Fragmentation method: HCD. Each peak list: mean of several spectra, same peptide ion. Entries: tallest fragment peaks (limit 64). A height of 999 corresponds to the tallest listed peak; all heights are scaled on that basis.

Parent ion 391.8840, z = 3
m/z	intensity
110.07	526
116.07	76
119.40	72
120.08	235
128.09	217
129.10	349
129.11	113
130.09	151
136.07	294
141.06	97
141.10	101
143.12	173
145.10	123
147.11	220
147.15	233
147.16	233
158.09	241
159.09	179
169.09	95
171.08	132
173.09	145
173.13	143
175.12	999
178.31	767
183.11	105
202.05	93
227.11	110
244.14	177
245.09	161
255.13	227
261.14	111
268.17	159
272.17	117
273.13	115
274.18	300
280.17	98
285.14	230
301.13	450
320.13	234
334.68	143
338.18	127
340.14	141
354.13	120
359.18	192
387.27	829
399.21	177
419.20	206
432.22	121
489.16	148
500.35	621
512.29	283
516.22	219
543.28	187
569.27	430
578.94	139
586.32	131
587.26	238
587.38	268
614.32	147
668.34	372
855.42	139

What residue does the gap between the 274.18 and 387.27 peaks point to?
The step is 113.09; leucine or isoleucine (L/I) has residue mass 113.08 and matches it.

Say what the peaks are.
175.12 y1, 274.18 y2, 387.27 y3, 500.35 y4, 587.38 y5, 301.13 b2, 516.22 b4, 158.09 y1-NH3, 273.13 a2, 110.07 H immonium, 129.11 R immonium, 136.07 Y immonium

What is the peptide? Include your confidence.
{"HYTNASLLVR": "confident, 99%"}

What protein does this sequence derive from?
Formate dehydrogenase, nitrate-inducible, major subunit (fdnG, P24183), residues 304 to 313.

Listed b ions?
b2 and b4.